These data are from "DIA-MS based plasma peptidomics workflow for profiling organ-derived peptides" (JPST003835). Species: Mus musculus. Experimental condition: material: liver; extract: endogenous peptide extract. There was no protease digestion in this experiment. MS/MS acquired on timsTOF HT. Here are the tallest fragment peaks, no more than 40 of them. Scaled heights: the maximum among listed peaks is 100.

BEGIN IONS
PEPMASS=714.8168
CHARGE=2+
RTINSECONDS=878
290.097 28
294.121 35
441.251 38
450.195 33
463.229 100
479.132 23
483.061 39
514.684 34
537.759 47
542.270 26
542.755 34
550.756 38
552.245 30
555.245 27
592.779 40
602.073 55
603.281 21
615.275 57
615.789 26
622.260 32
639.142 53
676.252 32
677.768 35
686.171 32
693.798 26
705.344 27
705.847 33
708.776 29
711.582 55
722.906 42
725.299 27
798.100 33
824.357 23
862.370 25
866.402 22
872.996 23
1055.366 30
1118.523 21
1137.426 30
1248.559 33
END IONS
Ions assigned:
- b4, 463.229
- b12-H2O(2+), 615.275
- b11-H2O(2+), 550.756
- y6, 725.299
- b11, 1118.523
Top candidate: HPEVSPGPTDTEY [highly likely]
Mods: none
Elemental formula: C62H89N15O24
Calculated mass: 1427.6205 Da
Mass error: -1.0 ppm
Intensity explained: 17%
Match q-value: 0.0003
From protein: Carbamoyl-phosphate synthase [ammonia], mitochondrial (Cps1, Q8C196)
Location: 377-389
Precursor neutral mass: 1427.619 Da
Order not shown by the fragments: H1-V4, S5-G7, P8-T11, E12-Y13